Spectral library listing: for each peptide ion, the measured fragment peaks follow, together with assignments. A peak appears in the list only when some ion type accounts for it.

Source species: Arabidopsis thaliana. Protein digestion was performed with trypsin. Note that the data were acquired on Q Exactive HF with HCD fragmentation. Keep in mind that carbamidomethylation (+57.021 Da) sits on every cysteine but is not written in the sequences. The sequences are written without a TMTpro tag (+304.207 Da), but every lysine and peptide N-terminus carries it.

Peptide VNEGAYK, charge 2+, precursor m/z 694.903
305.214[87] tag ion
376.286[48] a1
404.283[77] b1
451.320[100] y1
518.326[47] b2
614.383[45] y2
619.372[15] a3
647.369[34] b3
685.422[15] y3
704.389[24] b4
742.442[41] y4
747.432[16] a5
775.427[44] b5
871.485[23] y5
910.496[12] a6
938.489[33] b6
985.527[36] y6
P(correct): 0.99

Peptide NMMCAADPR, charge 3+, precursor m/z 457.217
104.053[35] Imm-M
112.087[3] Imm-R-NH3
158.093[5] y1-NH3
175.119[32] y1
254.162[3] y2-H2O
255.145[8] y2-NH3
272.172[100] y2
305.214[19] tag ion
391.264[6] a1
419.258[55] b1
522.304[13] a2
550.299[32] b2
681.337[4] b3
P(correct): 0.98

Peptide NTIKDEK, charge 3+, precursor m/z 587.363
305.214[100] tag ion
419.257[30] b1
451.320[69] y1
520.306[26] b2
580.363[50] y2
590.864[18] b5(2+)
633.390[22] b3
695.389[27] y3
P(correct): 0.99